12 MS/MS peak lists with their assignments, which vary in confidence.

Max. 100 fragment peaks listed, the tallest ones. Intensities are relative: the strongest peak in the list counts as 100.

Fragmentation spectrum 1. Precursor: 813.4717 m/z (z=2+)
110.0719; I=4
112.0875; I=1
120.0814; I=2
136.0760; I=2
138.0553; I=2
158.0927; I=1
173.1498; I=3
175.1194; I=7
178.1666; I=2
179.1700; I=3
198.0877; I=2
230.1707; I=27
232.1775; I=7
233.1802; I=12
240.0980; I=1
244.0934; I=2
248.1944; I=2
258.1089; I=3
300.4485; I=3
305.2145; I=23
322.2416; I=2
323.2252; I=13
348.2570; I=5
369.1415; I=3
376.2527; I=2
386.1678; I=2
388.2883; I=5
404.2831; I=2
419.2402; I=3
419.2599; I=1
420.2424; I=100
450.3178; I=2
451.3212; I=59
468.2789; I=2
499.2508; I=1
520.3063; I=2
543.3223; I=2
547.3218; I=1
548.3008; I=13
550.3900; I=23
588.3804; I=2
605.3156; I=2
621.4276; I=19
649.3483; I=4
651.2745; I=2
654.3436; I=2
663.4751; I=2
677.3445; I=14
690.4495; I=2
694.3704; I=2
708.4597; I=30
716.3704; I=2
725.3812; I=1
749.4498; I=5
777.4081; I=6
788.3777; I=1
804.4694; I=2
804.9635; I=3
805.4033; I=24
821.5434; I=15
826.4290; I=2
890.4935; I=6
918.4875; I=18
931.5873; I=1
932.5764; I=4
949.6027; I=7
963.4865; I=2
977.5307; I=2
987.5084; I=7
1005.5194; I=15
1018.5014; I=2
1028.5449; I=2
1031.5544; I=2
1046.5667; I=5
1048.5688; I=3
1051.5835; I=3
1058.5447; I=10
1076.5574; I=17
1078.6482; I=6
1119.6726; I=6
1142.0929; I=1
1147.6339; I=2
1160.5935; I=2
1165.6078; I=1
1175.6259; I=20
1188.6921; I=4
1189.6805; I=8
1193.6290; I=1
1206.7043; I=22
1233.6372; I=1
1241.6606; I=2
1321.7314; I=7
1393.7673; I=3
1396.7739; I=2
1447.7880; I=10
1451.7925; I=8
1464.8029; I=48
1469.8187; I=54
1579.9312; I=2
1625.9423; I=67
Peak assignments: 420.2424 b1, 1625.9423 precursor, 451.3212 y1, 708.4597 y4, 805.4033 b4, 550.3900 y2, 305.2145 intact tag, 1206.7043 y8, 1175.6259 b8, 621.4276 y3, 918.4875 b5, 1076.5574 b7, 821.5434 y5, 1005.5194 b6, 677.3445 b3, 548.3008 b2, 1058.5447 b7-H2O, 1189.6805 y8-NH3, 949.6027 y6, 987.5084 b6-H2O, 1078.6482 y7, 890.4935 a5, 777.4081 a4, 932.5764 y6-NH3, 1188.6921 y8-H2O, 649.3483 a3, 804.9635 precursor-NH3 2+, 1048.5688 a7, 258.1089 int. QE, 1147.6339 a8, 386.1678 int. QEQ, 804.4694 precursor-H2O 2+, 690.4495 y4-H2O, 977.5307 a6, 520.3063 a2, 240.0980 int. QE-H2O, 499.2508 int. QEQL, 788.3777 b4-NH3, 931.5873 y6-H2O
Candidate: [+304.2071]-N[+0.9840]QEQLSAVK[+304.2071] (0.99)

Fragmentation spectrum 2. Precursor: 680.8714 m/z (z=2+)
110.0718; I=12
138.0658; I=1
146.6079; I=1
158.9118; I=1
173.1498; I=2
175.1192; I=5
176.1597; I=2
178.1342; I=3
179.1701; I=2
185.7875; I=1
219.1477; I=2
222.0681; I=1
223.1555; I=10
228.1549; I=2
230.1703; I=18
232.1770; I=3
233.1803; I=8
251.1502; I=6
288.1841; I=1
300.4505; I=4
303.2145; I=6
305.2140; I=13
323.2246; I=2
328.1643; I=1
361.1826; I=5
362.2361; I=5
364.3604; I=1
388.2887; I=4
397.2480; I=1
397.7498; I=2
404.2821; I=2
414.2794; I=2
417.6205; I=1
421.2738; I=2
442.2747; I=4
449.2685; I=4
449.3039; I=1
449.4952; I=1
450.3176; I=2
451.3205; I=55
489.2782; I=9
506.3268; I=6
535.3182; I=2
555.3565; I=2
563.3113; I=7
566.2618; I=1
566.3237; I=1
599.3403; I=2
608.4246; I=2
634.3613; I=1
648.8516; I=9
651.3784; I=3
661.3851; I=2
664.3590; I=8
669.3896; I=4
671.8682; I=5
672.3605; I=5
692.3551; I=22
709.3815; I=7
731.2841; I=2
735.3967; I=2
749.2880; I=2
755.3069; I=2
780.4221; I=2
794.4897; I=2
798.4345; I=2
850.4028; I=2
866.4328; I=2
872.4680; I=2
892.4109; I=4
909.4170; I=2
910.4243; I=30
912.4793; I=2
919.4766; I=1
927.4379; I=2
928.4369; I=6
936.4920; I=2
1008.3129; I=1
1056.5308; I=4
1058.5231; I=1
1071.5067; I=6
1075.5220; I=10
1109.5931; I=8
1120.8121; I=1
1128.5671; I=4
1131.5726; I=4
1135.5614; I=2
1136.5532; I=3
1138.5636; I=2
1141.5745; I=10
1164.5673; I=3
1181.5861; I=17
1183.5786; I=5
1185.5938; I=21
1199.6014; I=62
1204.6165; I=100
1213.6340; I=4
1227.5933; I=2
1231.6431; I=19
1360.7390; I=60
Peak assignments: 1360.7390 precursor, 451.3205 y1, 910.4243 b6, 692.3551 b5, 305.2140 intact tag, 664.3590 a5, 563.3113 b4, 672.3605 precursor-NH3 2+, 362.2361 b1, 671.8682 precursor-H2O 2+, 892.4109 b6-H2O, 669.3896 y2, 449.2685 b2, 651.3784 y2-H2O, 780.4221 y3-H2O, 421.2738 a2, 535.3182 a4, 798.4345 y3, 912.4793 y5
Candidate: [+304.2071]-GSGGEW[+31.9898]K[+304.2071] (0.90)

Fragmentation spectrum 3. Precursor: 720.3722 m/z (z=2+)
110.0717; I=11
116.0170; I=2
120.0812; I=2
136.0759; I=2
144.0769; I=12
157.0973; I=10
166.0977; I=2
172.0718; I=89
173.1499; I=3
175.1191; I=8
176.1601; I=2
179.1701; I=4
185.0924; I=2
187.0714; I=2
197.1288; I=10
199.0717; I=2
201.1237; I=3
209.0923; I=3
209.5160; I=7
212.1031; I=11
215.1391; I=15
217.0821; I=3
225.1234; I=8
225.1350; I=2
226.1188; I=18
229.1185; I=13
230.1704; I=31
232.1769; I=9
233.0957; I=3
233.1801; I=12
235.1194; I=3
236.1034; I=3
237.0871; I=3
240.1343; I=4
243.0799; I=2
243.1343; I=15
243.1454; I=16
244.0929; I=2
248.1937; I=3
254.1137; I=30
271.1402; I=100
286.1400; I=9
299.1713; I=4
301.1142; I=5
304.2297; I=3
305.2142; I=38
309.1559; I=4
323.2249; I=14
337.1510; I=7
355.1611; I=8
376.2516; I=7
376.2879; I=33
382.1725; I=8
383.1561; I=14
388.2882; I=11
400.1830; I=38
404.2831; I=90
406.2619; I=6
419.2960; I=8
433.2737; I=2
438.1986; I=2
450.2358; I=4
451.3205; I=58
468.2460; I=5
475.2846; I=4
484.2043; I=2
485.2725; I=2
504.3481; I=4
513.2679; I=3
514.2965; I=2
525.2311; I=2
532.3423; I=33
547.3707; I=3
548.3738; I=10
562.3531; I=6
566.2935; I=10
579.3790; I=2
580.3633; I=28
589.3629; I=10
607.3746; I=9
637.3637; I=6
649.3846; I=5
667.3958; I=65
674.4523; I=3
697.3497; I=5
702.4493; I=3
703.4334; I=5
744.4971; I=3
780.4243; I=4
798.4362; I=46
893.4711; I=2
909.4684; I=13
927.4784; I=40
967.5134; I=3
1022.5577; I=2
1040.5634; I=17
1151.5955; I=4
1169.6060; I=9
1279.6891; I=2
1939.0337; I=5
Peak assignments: 271.1402 b3, 172.0718 b2, 667.3958 y3, 451.3205 y1, 798.4362 y4, 927.4784 y5, 400.1830 b4, 305.2142 intact tag, 254.1137 b3-NH3, 580.3633 y2, 1040.5634 y6, 243.1454 a3, 215.1391 int. EI-CO, 243.1343 int. EI, 383.1561 b4-NH3, 909.4684 y5-H2O, 229.1185 int. VE, 144.0769 a2, 157.0973 int. GV, 1169.6060 y7, 286.1400 int. GVE, 225.1234 int. EI-H2O, 382.1725 b4-H2O, 562.3531 y2-H2O, 649.3846 y3-H2O, 1151.5955 y7-H2O, 780.4243 y4-H2O, 217.0821 int. SE, 513.2679 b5, 201.1237 int. VE-CO, 1022.5577 y6-H2O, 199.0717 int. SE-H2O, 485.2725 a5
Candidate: NGVEIEMSEK[+304.2071] (0.99)

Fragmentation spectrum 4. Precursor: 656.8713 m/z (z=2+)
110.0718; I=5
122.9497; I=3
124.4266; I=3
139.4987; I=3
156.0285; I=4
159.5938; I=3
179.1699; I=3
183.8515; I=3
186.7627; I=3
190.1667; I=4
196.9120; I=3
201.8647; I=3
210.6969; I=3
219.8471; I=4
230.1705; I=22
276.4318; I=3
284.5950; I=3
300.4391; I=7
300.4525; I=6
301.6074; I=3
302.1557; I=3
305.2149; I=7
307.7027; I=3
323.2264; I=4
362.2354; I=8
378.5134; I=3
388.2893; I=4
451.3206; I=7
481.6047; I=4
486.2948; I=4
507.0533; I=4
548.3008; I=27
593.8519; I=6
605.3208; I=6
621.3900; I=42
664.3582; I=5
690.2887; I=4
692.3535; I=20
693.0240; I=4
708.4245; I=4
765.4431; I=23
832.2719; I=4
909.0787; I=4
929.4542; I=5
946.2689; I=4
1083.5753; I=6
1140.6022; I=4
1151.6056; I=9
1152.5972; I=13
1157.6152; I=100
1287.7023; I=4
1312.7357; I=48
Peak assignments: 1312.7357 precursor, 621.3900 y3, 548.3008 b3, 765.4431 y5, 692.3535 b5, 362.2354 b1, 451.3206 y1, 305.2149 intact tag, 605.3208 b4, 664.3582 a5, 708.4245 y4
Candidate: [+304.2071]-GADGSP[+15.9949]GK[+304.2071] (0.70)

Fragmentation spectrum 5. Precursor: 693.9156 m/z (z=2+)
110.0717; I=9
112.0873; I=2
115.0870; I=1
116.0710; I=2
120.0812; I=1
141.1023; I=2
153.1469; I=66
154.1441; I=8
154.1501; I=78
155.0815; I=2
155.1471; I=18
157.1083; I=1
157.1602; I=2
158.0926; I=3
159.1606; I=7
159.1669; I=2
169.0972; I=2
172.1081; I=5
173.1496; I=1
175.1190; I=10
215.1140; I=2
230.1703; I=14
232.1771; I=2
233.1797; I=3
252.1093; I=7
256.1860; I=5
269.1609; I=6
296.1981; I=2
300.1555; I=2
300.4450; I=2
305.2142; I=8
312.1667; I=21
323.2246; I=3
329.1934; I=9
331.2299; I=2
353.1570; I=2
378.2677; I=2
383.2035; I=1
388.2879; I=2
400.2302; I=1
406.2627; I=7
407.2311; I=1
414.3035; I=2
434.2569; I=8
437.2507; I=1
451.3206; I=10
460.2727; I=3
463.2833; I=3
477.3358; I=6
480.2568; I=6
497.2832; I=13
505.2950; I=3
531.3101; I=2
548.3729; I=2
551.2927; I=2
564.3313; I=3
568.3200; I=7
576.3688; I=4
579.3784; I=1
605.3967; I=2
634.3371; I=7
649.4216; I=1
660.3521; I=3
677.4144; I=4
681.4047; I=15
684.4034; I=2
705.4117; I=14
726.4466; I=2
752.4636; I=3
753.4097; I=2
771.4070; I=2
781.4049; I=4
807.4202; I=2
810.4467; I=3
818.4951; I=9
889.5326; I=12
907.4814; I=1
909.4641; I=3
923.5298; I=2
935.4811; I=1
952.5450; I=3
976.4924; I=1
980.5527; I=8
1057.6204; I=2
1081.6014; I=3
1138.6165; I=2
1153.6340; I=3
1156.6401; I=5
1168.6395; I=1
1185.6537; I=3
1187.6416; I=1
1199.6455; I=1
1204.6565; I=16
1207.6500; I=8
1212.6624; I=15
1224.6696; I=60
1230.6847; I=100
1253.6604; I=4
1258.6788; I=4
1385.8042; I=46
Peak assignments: 1385.8042 precursor, 312.1667 y3-NH3, 681.4047 y7, 705.4117 b4, 497.2832 y5, 889.5326 b6, 175.1190 y1, 329.1934 y3, 818.4951 b5, 980.5527 y10, 305.2142 intact tag, 406.2627 b1, 568.3200 y6, 480.2568 y5-NH3, 677.4144 a4, 576.3688 b3, 810.4467 y8, 463.2833 b2, 158.0926 y1-NH3, 112.0873 immonium R-NH3, 548.3729 a3, 215.1140 y2-NH3, 300.1555 int. GLE, 923.5298 y9, 1057.6204 b8, 684.4034 precursor-H2O 2+, 551.2927 y6-NH3, 378.2677 a1, 157.1083 y1-H2O, 400.2302 y4, 383.2035 y4-NH3
Candidate: [+304.2071]-TGLELAPAPGR as its M+1 isotope (0.90)

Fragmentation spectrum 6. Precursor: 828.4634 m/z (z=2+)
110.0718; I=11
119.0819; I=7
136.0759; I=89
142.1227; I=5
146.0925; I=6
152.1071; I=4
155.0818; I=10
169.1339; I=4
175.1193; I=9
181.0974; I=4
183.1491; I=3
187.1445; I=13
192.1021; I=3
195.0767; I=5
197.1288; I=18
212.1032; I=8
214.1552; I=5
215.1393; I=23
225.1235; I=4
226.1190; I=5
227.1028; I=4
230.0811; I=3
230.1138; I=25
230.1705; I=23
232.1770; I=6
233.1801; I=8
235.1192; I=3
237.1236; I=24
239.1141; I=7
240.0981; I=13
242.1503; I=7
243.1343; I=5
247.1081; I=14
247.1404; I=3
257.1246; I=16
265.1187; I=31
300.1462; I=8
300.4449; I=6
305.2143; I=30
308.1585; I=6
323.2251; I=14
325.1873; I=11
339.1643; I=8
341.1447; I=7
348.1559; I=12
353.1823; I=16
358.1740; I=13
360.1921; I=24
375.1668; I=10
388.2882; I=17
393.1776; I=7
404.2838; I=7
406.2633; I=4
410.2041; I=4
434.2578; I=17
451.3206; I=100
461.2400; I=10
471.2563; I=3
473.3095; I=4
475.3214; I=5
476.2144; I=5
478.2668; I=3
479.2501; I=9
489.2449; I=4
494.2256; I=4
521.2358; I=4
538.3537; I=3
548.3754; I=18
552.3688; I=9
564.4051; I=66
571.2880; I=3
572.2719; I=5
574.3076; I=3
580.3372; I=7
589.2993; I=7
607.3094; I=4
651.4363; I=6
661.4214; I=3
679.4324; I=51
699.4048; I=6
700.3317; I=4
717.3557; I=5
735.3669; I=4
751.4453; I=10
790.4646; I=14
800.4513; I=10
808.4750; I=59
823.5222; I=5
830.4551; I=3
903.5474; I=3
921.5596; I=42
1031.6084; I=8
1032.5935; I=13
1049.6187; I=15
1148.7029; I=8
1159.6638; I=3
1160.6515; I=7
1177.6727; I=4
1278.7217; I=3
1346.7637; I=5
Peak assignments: 451.3206 y1, 136.0759 immonium Y, 564.4051 y2, 808.4750 y4, 679.4324 y3, 921.5596 y5, 265.1187 int. TY, 305.2143 intact tag, 230.1138 int. TQ, 360.1921 b3-H2O, 237.1236 int. TY-CO, 215.1393 b2, 197.1288 b2-H2O, 257.1246 int. QQ, 1049.6187 y6, 790.4646 y4-H2O, 247.1081 int. TY-H2O, 358.1740 int. TQQ, 187.1445 a2, 1032.5935 y6-NH3, 461.2400 b4-H2O, 375.1668 int. YTQ-H2O, 479.2501 b4, 212.1032 int. TQ-H2O, 1031.6084 y6-H2O, 242.1503 int. QL, 1160.6515 y7-NH3, 589.2993 b5-H2O, 580.3372 y7-H2O 2+, 393.1776 int. YTQ, 214.1552 int. QL-CO, 243.1343 int. LE, 717.3557 b6-H2O, 735.3669 b6, 494.2256 int. TYTQ, 225.1235 int. LE-H2O, 521.2358 int. YTQQ, 1177.6727 y7, 607.3094 b5, 1278.7217 y8, 471.2563 int. TQQL, 1159.6638 y7-H2O, 903.5474 y5-H2O, 661.4214 y3-H2O
Candidate: LTYTQQLEDLK[+304.2071] (0.99)

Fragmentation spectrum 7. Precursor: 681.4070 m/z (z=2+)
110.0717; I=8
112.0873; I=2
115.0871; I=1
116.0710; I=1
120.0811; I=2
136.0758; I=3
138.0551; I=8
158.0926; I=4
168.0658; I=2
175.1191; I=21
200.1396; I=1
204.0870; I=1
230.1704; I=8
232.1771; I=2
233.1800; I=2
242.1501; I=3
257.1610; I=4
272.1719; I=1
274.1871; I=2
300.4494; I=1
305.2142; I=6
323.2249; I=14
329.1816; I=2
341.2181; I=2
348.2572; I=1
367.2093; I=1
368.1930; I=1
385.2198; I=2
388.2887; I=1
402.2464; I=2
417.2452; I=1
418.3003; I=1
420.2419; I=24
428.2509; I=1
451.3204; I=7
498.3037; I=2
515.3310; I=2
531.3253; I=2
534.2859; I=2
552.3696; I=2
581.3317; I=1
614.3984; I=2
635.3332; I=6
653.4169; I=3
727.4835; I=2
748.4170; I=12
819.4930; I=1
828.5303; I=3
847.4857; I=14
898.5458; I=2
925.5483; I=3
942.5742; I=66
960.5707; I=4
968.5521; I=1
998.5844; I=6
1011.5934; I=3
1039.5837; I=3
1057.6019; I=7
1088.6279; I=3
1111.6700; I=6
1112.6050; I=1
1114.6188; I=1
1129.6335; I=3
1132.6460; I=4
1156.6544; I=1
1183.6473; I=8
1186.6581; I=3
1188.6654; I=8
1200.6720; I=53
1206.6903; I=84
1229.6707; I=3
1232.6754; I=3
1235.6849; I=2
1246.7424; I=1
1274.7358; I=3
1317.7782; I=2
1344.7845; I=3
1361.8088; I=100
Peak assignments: 1361.8088 precursor, 942.5742 y8, 420.2419 b1, 175.1191 y1, 847.4857 b5, 748.4170 b4, 305.2142 intact tag, 635.3332 b3, 960.5707 b6, 257.1610 y2-NH3, 158.0926 y1-NH3, 1088.6279 b7, 828.5303 y7, 925.5483 y8-NH3, 515.3310 y4, 274.1871 y2, 727.4835 y6, 385.2198 y3-NH3, 402.2464 y3, 341.2181 int. VLQ, 614.3984 y5, 534.2859 b2, 498.3037 y4-NH3, 329.1816 int. NTL, 112.0873 immonium R-NH3, 428.2509 int. NTLV, 819.4930 a5
Candidate: [+304.2071]-N[+0.9840]NTLVLQVR (0.99)

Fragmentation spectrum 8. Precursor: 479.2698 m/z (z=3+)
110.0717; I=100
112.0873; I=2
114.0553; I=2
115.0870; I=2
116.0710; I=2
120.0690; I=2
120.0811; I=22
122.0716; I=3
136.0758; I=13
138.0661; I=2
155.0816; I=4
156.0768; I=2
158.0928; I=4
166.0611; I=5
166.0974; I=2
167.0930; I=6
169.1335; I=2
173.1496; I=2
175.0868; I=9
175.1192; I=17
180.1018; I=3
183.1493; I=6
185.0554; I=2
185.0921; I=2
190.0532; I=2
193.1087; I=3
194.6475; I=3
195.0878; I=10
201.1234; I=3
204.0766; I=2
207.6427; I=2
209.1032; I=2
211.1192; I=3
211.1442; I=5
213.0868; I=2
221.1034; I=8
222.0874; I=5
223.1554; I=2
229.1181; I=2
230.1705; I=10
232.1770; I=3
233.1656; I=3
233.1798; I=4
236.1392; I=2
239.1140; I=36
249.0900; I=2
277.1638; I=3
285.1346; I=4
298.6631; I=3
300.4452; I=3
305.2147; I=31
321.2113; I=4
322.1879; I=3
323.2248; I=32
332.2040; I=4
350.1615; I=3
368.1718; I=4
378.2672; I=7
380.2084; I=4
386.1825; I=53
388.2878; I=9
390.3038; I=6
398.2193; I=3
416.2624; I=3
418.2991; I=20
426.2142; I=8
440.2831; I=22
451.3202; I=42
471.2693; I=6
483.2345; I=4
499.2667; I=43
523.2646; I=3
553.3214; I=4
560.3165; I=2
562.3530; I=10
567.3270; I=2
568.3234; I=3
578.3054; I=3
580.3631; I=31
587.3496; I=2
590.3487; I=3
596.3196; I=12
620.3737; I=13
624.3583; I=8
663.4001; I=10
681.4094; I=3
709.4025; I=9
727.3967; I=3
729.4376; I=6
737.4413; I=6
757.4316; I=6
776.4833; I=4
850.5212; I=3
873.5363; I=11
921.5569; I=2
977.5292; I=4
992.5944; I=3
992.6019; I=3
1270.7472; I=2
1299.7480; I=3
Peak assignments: 110.0717 immonium H, 386.1825 b3, 499.2667 b4, 451.3202 y1, 239.1140 b2, 305.2147 intact tag, 580.3631 y2, 120.0811 immonium F, 596.3196 b5, 873.5363 y5-CH4SO, 663.4001 y3-CH4SO, 562.3530 y2-H2O, 709.4025 b6, 221.1034 b2-H2O, 183.1493 int. LP-CO, 471.2693 a4, 211.1442 int. LP, 285.1346 int. HF, 776.4833 y4-CH4SO, 368.1718 b3-H2O, 298.6631 b5 2+, 568.3234 a5, 211.1192 a2, 727.3967 y3, 398.2193 int. HFL, 681.4094 a6, 578.3054 b5-H2O, 1270.7472 y8-CH4SO
Candidate: THFLPLM[+15.9949]EK[+304.2071] (0.99)

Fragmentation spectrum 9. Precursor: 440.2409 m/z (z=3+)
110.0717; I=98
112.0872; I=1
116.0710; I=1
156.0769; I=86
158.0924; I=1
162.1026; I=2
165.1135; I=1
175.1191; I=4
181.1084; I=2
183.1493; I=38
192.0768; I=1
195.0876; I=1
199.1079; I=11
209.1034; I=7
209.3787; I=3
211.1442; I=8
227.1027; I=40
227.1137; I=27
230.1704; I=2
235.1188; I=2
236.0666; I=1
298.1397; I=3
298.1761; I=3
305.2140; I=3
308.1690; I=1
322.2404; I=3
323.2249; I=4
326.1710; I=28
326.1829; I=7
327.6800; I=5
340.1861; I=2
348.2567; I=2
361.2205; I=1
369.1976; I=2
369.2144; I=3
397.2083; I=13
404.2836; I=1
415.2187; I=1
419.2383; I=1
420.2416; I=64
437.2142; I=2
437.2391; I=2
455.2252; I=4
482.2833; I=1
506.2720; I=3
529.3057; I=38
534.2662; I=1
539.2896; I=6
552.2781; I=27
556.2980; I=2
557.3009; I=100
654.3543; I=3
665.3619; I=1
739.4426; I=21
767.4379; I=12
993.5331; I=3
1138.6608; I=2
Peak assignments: 557.3009 b2, 110.0717 immonium H, 156.0769 y1, 420.2416 b1, 227.1027 int. PE, 183.1493 int. PL-CO, 529.3057 a2, 326.1710 int. PEV, 552.2781 y5, 227.1137 y2, 739.4426 a4, 397.2083 int. PEVA, 767.4379 b4, 199.1079 int. PE-CO, 211.1442 int. PL, 209.1034 y2-H2O, 326.1829 y3, 539.2896 b2-H2O, 327.6800 b3 2+, 455.2252 y4, 305.2140 intact tag, 993.5331 b6, 654.3543 b3, 340.1861 int. LPE, 235.1188 int. HP, 437.2142 y4-H2O, 437.2391 int. PLPE, 665.3619 y6, 534.2662 y5-H2O
Candidate: [+304.2071]-DHPLPEVAH (0.99)

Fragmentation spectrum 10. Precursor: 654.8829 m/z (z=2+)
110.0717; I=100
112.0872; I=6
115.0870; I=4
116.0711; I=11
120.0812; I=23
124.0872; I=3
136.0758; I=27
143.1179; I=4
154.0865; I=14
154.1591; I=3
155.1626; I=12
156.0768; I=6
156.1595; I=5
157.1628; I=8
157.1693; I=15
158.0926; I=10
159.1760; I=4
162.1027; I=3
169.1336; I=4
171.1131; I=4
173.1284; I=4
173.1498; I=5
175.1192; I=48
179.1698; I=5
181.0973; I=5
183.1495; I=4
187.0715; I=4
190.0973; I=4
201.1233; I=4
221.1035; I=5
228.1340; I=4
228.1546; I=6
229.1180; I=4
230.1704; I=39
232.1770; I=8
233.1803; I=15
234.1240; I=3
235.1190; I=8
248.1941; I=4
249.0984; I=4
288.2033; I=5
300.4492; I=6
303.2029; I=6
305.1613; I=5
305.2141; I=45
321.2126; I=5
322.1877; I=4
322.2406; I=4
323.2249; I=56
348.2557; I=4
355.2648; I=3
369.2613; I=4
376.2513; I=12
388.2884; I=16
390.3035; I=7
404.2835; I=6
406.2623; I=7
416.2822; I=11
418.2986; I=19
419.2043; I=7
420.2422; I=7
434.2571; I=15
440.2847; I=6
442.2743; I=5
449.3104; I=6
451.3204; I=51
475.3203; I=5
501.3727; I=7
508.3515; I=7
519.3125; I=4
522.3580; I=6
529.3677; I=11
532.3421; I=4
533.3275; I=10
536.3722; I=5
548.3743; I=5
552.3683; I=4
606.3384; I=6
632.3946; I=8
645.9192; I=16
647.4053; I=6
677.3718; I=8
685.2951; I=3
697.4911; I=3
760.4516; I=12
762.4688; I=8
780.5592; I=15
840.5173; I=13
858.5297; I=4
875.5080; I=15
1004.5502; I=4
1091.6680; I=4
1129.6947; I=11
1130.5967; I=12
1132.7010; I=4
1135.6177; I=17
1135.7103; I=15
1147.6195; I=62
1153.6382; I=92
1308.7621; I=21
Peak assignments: 175.1192 y1, 305.2141 intact tag, 120.0812 immonium F, 1308.7621 precursor, 875.5080 y8, 434.2571 b1, 760.4516 b5, 158.0926 y1-NH3, 533.3275 b2, 677.3718 y6, 632.3946 b3, 419.2043 y3-NH3, 406.2623 a1, 112.0872 immonium R-NH3, 606.3384 y5, 305.1613 y2-NH3, 322.1877 y2
Candidate: [+304.2071]-Q[+0.9840]VVAGLNFR (0.85)

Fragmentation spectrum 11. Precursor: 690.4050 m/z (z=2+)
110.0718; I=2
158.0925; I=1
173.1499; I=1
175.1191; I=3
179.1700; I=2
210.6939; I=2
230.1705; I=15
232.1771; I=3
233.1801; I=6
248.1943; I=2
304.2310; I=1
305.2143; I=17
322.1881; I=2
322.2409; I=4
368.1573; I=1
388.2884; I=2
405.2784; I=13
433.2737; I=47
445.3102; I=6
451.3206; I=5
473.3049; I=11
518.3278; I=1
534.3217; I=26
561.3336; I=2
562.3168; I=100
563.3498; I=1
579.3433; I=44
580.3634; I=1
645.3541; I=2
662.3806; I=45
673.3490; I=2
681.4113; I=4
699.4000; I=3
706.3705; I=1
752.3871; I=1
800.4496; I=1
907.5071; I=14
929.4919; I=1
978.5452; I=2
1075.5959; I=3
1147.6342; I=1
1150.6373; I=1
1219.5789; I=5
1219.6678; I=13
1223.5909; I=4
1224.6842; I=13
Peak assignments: 305.2143 intact tag, 907.5071 y5, 473.3049 b2, 445.3102 a2, 451.3206 y1, 681.4113 y3, 699.4000 b4, 978.5452 y6, 580.3634 y2, 929.4919 b6, 800.4496 b5
Candidate: [+304.2071]-PAPETEK[+304.2071] (0.70)

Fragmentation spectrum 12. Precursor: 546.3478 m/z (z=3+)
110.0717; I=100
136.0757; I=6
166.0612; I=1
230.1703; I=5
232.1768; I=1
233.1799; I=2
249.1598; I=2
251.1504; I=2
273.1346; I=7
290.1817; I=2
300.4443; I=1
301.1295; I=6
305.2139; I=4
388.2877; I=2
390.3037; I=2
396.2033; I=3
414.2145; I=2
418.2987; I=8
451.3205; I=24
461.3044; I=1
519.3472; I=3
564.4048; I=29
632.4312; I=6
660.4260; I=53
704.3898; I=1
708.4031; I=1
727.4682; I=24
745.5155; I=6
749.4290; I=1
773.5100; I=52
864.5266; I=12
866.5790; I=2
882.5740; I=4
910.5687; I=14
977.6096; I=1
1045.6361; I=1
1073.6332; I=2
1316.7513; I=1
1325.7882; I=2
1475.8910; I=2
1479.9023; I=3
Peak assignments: 110.0717 immonium H, 660.4260 b3, 773.5100 b4, 564.4048 y2, 727.4682 y3, 451.3205 y1, 910.5687 b5, 864.5266 y4, 418.2987 b1, 273.1346 int. HY-CO, 301.1295 int. HY, 136.0757 immonium Y, 745.5155 a4, 632.4312 a3, 882.5740 a5, 305.2139 intact tag, 519.3472 a2, 390.3037 a1, 251.1504 int. LH, 1073.6332 b6, 414.2145 int. LHY, 1045.6361 a6, 977.6096 y5
Candidate: [+304.2071]-LELLHYLK[+304.2071] (0.99)

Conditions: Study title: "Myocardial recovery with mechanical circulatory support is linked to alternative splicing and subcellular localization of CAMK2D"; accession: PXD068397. The sample originates from Homo sapiens. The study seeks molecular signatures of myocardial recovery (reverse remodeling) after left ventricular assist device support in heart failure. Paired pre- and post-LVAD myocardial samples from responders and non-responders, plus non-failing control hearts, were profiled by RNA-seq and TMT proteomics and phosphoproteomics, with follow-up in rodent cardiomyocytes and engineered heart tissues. The peptides result from digestion with trypsin. Mass spectrometer: Q Exactive HF-X. Processing: isotope clusters collapsed and converted to charge 1; other peaks left as measured.